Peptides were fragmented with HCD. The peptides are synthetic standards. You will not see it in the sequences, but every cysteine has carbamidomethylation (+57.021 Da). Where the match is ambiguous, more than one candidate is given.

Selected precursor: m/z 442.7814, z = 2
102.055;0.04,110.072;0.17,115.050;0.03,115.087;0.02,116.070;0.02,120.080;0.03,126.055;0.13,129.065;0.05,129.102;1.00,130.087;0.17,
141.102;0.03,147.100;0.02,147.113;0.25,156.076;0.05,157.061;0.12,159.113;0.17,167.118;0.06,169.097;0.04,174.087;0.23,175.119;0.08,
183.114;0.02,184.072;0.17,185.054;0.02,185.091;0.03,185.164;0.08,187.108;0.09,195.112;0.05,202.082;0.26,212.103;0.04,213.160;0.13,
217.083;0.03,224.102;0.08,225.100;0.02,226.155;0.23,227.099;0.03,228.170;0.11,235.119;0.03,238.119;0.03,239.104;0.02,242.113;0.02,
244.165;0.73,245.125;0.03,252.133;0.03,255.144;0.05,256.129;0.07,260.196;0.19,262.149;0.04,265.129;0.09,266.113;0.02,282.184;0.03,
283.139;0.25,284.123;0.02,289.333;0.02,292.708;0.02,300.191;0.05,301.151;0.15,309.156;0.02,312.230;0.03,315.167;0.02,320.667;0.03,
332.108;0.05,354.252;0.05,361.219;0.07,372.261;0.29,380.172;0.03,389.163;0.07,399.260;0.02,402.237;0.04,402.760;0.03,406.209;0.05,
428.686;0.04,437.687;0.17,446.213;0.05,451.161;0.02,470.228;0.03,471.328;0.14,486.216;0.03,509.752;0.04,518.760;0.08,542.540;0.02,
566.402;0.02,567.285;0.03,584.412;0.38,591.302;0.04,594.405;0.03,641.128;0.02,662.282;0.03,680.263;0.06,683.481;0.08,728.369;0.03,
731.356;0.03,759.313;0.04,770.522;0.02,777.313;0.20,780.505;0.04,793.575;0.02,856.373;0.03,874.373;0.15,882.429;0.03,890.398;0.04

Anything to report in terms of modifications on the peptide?
No, none.

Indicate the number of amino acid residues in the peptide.
Its length is 8 residues.

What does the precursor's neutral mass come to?
The value is 883.548 Da, the product of (m/z − 1.00728) and 2.

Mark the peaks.
147.113 y1 +K; 244.165 y2 +P; 372.261 y3 +K; 471.328 y4 +V; 584.412 y5 +L; 292.708 y5++; 683.481 y6 +V; 202.082 b2 +NS; 301.151 b3 +V; 129.102 y1-H2O; 130.087 y1-NH3; 226.155 y2-H2O; 354.252 y3-H2O; 184.072 b2-H2O; 185.054 b2-NH3; 283.139 b3-H2O; 284.123 b3-NH3; 361.219 b7-NH3++; 174.087 a2; 300.191 internal SVL; 312.230 internal VLV; 399.260 internal SVLV

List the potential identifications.
NSVLVKPK
Estimated confidence: very strong, 99%

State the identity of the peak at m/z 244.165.
For m/z 244.165, the assignment is y2: the last 2 residues (PK), charge 1+.

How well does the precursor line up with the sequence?
The m/z calculates to 442.7818, so the error is -1.0 ppm.

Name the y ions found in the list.
y1, y2, y3, y4, y5 and y6.